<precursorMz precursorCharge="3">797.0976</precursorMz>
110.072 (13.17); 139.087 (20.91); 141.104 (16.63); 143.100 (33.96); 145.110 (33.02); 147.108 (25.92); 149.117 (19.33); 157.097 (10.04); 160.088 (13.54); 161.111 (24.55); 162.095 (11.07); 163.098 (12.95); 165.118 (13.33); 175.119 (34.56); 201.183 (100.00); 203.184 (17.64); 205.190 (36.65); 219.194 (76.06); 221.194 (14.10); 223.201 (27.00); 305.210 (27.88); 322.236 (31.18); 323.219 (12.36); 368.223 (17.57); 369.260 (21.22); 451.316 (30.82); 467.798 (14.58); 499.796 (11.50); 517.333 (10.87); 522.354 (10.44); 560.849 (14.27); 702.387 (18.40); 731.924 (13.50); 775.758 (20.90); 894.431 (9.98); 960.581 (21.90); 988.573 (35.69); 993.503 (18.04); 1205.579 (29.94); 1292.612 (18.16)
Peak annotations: 175.119 = y1 +R; 894.431 = y7; 993.503 = y8 +V; 1205.579 = y10 +PD; 1292.612 = y11 +S; 369.260 = b1 2+ +[+304.2054]-K[+304.2054]; 499.796 = b3 2+ +M[+15.9949]N; 775.758 = precursor-CH4SO 3+; 305.210 = cleaved tag
Possible peptides: {"[+304.2054]-K[+304.2054]M[+15.9949]NVSPDVNYEELAR": "90%"}
PTMs: an iTRAQ 8-plex tag on the N-terminus, an iTRAQ 8-plex tag on K1 and oxidation on M2
Chemical formula: C89[13C]14H169N27[15N]2O33S
Theoretical neutral mass: 2388.2569 Da
Explained intensity: 20%
Bonds covered: 7 of 14
Organism: Acanthochromis polyacanthus
Neutral mass: 2388.271 Da

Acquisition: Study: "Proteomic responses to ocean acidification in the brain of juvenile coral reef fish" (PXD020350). Source species: Acanthochromis polyacanthus. Experimental condition: material: whole brain; time: juvenile, 5 weeks old; extract: protein, tryptic peptides, SCX fractionated; mixed channels: control and elevated CO2 (short-term, long-term, inter-generational) for sensitive and tolerant parental phenotypes. The enzyme used for digestion was trypsin. Acquired on Q Exactive HF.